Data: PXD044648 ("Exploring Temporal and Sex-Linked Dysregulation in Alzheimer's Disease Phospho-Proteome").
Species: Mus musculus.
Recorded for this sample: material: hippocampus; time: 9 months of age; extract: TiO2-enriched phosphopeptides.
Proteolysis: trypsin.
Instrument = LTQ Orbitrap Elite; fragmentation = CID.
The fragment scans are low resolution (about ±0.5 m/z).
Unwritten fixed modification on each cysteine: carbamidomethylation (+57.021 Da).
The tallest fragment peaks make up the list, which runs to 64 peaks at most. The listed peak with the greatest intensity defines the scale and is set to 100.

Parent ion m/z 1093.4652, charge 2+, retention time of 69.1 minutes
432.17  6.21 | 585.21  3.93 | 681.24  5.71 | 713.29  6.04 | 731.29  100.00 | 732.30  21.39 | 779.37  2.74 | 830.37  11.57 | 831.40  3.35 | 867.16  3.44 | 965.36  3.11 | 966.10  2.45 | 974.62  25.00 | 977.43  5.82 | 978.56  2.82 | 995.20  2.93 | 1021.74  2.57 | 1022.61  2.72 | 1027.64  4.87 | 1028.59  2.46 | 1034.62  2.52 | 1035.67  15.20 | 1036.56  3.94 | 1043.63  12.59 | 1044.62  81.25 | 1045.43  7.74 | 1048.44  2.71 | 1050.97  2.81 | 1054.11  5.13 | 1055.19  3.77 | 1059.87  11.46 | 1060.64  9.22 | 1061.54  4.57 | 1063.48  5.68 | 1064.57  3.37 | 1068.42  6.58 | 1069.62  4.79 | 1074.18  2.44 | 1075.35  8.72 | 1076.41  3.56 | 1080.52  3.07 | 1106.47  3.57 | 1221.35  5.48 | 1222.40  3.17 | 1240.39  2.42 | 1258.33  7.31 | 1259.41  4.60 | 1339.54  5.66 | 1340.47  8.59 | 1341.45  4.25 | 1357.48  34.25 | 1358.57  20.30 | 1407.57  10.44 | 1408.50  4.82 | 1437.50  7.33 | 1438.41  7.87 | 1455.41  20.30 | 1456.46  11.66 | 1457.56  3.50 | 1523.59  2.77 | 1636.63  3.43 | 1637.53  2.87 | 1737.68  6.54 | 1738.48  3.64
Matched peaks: y4 432.17, y7 +PSD 731.29, y8 +V 830.37, y9 +F 977.43, y10 +E 1106.47, y13 +GED 1407.57, y15 +ND 1636.63, y18^2+ +PIT 974.62, b7 779.37, b9 +GE 965.36, b13 1455.41, y7-18 713.29, b7-98 681.24, b12-98 1258.33, b12-17 1339.54, b13-98 1357.48, b13-18 1437.50, b13-17 1438.41, precursor-98^2+ 1044.62, y7 isotope 732.30, y8 isotope 831.40, y9 isotope 978.56, b12-98 isotope 1259.41, b13-98 isotope 1358.57, y13 isotope 1408.50, b13 isotope 1456.46, y15 isotope 1637.53
Call: AS(ph)PITNDGEDEFVPSDGLDK - high
Modified residues: phosphorylation on S2
Chemical formula: C89H137N22O40P
Theoretical neutral mass: 2184.9100 Da
Precursor error: +2.7 ppm
Intensity explained: 69%
Bonds covered: 9 of 19
Protein match: DNA topoisomerase 2-beta (Top2b, Q64511)
Location: 1386-1405